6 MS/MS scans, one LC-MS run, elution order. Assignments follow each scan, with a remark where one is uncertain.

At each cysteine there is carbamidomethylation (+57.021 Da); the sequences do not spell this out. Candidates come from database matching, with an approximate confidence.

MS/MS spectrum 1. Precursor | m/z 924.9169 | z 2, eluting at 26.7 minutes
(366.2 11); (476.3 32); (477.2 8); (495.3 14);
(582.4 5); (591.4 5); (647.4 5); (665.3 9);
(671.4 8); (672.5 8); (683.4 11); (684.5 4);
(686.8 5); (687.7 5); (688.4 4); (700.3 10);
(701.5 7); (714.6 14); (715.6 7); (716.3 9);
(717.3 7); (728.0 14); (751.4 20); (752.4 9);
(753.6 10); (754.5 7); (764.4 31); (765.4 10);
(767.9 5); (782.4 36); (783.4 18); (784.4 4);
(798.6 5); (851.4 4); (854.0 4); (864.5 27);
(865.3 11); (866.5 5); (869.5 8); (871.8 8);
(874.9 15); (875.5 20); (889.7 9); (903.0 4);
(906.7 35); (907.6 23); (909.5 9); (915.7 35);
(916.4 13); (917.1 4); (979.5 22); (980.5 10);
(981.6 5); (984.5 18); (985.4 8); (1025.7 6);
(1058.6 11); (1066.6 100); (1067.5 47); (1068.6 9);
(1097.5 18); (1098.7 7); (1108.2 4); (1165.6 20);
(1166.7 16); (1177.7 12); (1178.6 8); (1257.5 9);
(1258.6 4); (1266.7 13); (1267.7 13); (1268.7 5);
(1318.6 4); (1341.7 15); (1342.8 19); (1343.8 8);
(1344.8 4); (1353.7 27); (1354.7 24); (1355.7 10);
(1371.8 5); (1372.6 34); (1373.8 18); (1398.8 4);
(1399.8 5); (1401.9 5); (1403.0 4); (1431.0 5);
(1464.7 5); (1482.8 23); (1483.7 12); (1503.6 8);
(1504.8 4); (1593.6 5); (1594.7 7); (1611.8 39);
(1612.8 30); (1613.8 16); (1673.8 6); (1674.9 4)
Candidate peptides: {"VHEESTVSDLCDMGLR as its M+1 isotope": 0.99}
Elemental formula: C74H122N22O29S2
Intensity explained: 65%
Order taken from the database: G14-L15
Fragment assignments:
366.2 b3+
476.3 y4+
495.3 b4+
582.4 b5+
591.4 y5+
665.3 b6-H2O+
683.4 b6+
684.5 b6+ isotope
751.4 y6+
752.4 y6+ isotope
764.4 b7-H2O+
765.4 b7-H2O+ isotope
782.4 b7+
783.4 b7+ isotope
851.4 b8-H2O+
864.5 y7+
865.3 y7+ isotope
869.5 b8+
874.9 y15++
915.7 precursor-H2O++
979.5 y8+
980.5 y8+ isotope
984.5 b9+
985.4 b9+ isotope
1066.6 y9+
1067.5 y9+ isotope
1097.5 b10+
1098.7 b10+ isotope
1165.6 y10+
1166.7 y10+ isotope
1257.5 b11+
1258.6 b11+ isotope
1266.7 y11+
1353.7 y12+
1354.7 y12+ isotope
1372.6 b12+
1373.8 b12+ isotope
1464.7 y13-H2O+
1482.8 y13+
1483.7 y13+ isotope
1503.6 b13+
1504.8 b13+ isotope
1594.7 y14-NH3+
1611.8 y14+
1612.8 y14+ isotope
1673.8 b15+
1674.9 b15+ isotope

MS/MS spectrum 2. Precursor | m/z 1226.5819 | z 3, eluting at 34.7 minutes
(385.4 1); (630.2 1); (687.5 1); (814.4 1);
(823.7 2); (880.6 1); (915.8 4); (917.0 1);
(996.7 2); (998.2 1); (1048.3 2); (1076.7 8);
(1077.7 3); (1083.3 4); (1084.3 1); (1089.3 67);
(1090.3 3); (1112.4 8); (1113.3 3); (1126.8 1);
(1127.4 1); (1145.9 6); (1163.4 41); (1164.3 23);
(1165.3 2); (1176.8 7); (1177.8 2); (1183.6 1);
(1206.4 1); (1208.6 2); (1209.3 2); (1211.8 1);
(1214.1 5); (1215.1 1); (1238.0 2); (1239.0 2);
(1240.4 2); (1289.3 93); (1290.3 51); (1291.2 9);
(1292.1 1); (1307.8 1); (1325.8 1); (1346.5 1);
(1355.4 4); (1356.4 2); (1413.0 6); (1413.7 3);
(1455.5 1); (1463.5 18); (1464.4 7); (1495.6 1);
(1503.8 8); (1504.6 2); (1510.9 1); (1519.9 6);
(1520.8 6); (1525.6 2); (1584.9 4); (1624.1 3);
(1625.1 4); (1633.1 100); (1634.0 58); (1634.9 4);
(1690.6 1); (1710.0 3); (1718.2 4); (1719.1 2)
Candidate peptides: {"ELGLPEITDEEVEAGTYAN[+0.9840]GSQDMPDRDVVADLK": 0.75, "ELGLPEITDEEVEAGTYANGSQ[+0.9840]DMPDRDVVADLK": 0.10}
Fragment assignments for the leading candidate:
1089.3 b21++ or y30+++
1112.4 y21++
1145.9 y32+++
1208.6 b11-H2O+
1413.0 y26++
1463.5 y27++
1584.9 y29++
1624.1 y30-H2O++
1633.1 y30++
1718.2 y32++

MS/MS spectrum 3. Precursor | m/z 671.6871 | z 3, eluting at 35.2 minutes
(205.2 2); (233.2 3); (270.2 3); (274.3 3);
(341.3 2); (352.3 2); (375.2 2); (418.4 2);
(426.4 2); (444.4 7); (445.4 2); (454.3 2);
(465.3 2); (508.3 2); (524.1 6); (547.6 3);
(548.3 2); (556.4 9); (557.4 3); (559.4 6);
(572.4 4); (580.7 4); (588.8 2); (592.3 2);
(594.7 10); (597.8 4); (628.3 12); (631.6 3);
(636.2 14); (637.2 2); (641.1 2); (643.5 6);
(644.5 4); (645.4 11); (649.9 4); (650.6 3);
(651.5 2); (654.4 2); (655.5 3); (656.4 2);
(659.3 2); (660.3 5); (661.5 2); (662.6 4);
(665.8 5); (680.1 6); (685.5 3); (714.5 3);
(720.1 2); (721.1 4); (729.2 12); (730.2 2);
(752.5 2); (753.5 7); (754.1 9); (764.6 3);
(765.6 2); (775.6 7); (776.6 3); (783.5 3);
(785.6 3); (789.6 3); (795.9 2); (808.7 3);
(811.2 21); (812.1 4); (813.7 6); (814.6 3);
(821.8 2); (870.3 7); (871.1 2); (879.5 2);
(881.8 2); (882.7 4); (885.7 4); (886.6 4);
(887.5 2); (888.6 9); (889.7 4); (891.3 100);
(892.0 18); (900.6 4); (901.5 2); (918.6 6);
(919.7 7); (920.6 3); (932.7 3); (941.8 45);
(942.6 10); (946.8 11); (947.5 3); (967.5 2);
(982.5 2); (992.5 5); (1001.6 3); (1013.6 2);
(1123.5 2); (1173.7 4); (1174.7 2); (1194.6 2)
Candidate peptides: {"LEELAPWSSVDAAAQGIVR as its M+1 isotope": 0.99}
Elemental formula: C89H142N24O29
Intensity explained: 13%
Order taken from the database: L1-E2, E3-L4, P6-W7, G16-I17, V18-R19
Fragment assignments:
274.3 y2+
444.4 y4+
445.4 y4+ isotope
556.4 b5+
557.4 b5+ isotope
572.4 y5+
643.5 y6+
714.5 y7+
729.2 y14++
764.6 y15++
785.6 y8+
885.7 y17++
900.6 y9+
901.5 y9+ isotope
1013.6 b9+
1173.7 y12+
1174.7 y12+ isotope

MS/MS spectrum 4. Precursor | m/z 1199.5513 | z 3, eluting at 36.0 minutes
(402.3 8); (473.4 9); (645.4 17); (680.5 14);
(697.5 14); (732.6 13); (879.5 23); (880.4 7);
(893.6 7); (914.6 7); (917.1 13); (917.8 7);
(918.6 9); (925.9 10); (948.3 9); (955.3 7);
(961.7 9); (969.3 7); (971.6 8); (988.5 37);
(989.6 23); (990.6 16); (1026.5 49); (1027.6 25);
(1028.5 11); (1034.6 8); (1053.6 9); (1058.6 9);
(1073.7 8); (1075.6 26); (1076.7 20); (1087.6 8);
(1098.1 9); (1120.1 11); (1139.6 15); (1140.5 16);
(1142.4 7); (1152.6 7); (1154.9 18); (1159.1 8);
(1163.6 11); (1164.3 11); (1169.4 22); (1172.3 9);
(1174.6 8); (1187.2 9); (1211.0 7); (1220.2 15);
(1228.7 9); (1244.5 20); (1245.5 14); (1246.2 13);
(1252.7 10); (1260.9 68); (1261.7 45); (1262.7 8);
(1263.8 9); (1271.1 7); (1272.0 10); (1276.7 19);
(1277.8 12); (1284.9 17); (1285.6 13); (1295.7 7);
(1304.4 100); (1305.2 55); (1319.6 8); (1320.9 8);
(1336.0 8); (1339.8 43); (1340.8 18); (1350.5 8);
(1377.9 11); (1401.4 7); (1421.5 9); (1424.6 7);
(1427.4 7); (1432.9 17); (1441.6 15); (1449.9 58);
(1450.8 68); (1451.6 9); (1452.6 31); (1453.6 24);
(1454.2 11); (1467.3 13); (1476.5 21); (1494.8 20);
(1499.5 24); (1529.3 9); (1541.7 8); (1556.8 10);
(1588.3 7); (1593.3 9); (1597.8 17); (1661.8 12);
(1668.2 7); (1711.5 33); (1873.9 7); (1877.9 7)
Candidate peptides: {"AANVELVGYASPDN[+0.9840]GGTQYSNESMIFFSGDAGAVR as its M+1 isotope": 0.35, "AANVELVGYASPDNGGTQ[+0.9840]YSNESMIFFSGDAGAVR as its M+1 isotope": 0.30, "AANVELVGYASPDNGGTQYSN[+0.9840]ESMIFFSGDAGAVR as its M+1 isotope": 0.25}
Fragment assignments for the leading candidate:
402.3 y4+
473.4 y5+
645.4 y7+
680.5 b7-NH3+
697.5 b7+
732.6 y8+
879.5 y9+
880.4 y9+ isotope
925.9 y17++
955.3 b19++
988.5 b10+
989.6 b10+ isotope
1026.5 y10+
1027.6 y10+ isotope
1058.6 b11-NH3+
1075.6 b11+
1076.7 b11+ isotope
1120.1 b22++
1139.6 y11+
1163.6 b23++
1220.2 b24-H2O++
1260.9 y24++
1276.7 b25-H2O++
1285.6 b25++
1295.7 y25-H2O++
1304.4 y25++
1339.8 y26++ or y13-H2O+
1421.5 y27++
1432.9 b27++
1449.9 y28++
1467.3 b28-H2O++
1476.5 b28++
1597.8 b31++
1711.5 b34++

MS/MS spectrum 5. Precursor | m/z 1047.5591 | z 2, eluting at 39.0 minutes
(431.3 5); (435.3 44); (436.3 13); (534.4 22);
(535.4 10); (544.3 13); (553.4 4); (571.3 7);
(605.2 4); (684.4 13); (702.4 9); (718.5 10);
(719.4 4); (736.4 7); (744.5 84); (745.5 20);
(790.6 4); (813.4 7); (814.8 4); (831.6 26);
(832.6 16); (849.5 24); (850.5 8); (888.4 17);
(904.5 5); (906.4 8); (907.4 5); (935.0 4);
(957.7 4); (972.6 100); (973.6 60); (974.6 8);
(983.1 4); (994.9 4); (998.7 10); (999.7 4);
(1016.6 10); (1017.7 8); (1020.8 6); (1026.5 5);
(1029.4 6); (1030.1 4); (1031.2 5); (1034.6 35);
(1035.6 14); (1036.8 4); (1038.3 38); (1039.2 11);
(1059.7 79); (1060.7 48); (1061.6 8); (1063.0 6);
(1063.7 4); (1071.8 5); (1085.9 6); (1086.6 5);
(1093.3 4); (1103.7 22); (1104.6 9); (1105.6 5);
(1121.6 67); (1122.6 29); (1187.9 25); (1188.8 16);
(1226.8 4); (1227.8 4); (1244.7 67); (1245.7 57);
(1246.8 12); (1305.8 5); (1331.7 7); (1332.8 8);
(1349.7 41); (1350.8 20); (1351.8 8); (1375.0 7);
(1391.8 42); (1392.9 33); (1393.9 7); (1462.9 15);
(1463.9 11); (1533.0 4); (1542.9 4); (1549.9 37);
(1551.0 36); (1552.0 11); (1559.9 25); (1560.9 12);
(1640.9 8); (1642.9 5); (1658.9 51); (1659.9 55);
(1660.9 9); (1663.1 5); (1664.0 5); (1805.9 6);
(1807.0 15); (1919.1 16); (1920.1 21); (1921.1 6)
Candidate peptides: {"TSEIISAFGQSPMPLVFIR as its M+1 isotope": 0.99}
Elemental formula: C96H153N23O27S
Intensity explained: 82%
Order taken from the database: T1-I4, P12-M13, P14-L15
Fragment assignments:
431.3 b4+
435.3 y3+
436.3 y3+ isotope
534.4 y4+
535.4 y4+ isotope
544.3 b5+
684.4 b7-H2O+
702.4 b7+
744.5 y6+
745.5 y6+ isotope
831.6 b8-H2O+
832.6 b8-H2O+ isotope
849.5 b8+
850.5 b8+ isotope
888.4 b9-H2O+ or y16++
906.4 b9+
907.4 b9+ isotope
972.6 y8+
973.6 y8+ isotope
1016.6 b10-H2O+
1034.6 b10+
1035.6 b10+ isotope
1038.3 precursor-H2O++
1059.7 y9+
1060.7 y9+ isotope
1103.7 b11-H2O+
1121.6 b11+
1122.6 b11+ isotope
1226.8 y11-H2O+
1227.8 y11-NH3+
1244.7 y11+
1245.7 y11+ isotope
1331.7 b13-H2O+
1332.8 b13-NH3+
1349.7 b13+
1350.8 b13+ isotope
1391.8 y12+
1392.9 y12+ isotope
1462.9 y13+
1463.9 y13+ isotope
1542.9 b15-NH3+
1549.9 y14+
1551.0 y14+ isotope
1559.9 b15+
1560.9 b15+ isotope
1640.9 b16-H2O+
1658.9 b16+
1659.9 b16+ isotope
1663.1 y15+
1664.0 y15+ isotope
1805.9 b17+
1919.1 b18+
1920.1 b18+ isotope

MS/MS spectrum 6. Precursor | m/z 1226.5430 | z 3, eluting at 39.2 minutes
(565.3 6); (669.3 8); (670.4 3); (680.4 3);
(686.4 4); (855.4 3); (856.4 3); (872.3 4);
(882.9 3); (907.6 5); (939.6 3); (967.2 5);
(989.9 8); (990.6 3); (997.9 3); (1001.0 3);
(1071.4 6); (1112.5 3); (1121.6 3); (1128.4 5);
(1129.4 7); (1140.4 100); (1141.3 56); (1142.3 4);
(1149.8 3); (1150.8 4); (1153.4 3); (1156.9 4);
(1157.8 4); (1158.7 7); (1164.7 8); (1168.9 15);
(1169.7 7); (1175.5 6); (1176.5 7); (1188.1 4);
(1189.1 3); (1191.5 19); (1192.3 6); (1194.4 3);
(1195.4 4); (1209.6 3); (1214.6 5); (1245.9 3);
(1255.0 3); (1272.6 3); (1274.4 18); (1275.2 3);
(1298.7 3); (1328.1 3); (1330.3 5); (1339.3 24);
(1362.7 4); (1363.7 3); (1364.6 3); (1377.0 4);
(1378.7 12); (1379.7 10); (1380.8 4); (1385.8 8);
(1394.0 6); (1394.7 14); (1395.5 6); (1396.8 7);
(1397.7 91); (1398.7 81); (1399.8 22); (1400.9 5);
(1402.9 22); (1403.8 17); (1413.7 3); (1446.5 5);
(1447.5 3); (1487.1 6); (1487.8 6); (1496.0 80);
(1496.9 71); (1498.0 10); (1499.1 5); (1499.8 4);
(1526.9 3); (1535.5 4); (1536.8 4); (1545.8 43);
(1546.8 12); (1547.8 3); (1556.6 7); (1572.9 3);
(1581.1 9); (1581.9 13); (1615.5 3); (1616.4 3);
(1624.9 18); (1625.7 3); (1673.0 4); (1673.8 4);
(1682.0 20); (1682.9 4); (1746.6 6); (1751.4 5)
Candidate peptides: {"NAENSAVWQECMDYTLTHLDQ[+0.9840]FDNIDAGYVR as its M+1 isotope": 0.90}
Elemental formula: C158H230N42O56S2
Intensity explained: 27%
Order taken from the database: N1-A2, C11-D13, Y14-T15, T17-L19, Q21-F22, N24-I25, A27-R31
Fragment assignments:
565.3 y5+
669.3 b7-NH3+
670.4 b7-NH3+ isotope
680.4 y6+
686.4 b7+
872.3 b8+
882.9 y15++
939.6 y16++
1164.7 y29+++
1274.4 y21++
1298.7 y11+
1328.1 b22++
1339.3 y22++
1385.8 b23++
1402.9 y23++
1413.7 y12+
1496.0 y24++
1535.5 b13+
1545.8 y25++
1581.1 y26++
1624.9 y27++
1682.0 y28++

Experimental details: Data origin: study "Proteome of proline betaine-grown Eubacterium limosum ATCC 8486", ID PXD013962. The origin of the sample is Eubacterium limosum. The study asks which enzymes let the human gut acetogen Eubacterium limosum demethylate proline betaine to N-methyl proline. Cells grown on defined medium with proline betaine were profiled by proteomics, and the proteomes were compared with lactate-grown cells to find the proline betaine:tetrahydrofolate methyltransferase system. Experimental condition: strain: ATCC 8486; material: cells; medium: defined medium with 50 mM proline betaine; treatment: growth substrate proline betaine. Protein cleavage by trypsin. MS used: Orbitrap Fusion. Fragments were measured at unit resolution, so match them within 0.5 m/z.